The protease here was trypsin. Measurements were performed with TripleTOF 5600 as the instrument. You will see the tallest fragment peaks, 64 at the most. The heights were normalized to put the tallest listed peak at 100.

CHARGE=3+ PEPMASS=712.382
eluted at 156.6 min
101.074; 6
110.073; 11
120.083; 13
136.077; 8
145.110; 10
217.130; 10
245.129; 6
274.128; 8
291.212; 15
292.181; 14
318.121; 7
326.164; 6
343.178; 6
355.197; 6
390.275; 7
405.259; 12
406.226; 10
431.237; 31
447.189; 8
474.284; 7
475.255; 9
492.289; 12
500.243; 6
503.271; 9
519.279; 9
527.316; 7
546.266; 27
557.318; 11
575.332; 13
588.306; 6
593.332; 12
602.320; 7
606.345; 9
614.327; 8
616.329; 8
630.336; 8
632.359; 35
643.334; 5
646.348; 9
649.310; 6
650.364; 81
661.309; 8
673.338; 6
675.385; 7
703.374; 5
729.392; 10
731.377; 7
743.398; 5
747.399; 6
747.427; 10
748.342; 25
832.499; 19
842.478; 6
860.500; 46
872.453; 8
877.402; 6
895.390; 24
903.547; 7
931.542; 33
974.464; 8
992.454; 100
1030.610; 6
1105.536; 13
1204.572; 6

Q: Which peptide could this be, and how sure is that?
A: [iTRAQ4plex]-FLSTGPLAVLPFSDDAQGR
P(correct): 99%

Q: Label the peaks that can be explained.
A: 992.45 (y9), 650.36 (b5), 860.50 (b7), 632.36 (b5-H2O), 931.54 (b8), 431.24 (y4), 546.27 (y5), 895.39 (y8), 292.18 (b1), 575.33 (b4-H2O), 1105.54 (y10), 120.08 (Imm-F), 492.29 (b3), 593.33 (b4), 405.26 (b2), 145.11 (intact tag), 747.43 (b6), 729.39 (b6-H2O), 447.19 (int(PFSD)), 474.28 (b3-H2O), 903.55 (a8), 245.13 (int(PF)), 1204.57 (y11), 343.18 (y3-NH3), 842.48 (b7-H2O), 1030.61 (b9), 743.40 (y14^2)

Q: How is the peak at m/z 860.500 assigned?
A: m/z 860.500 corresponds to b7, i.e. the first 7 residues (FLSTGPL), charge 1+.

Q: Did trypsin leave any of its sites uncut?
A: No, none.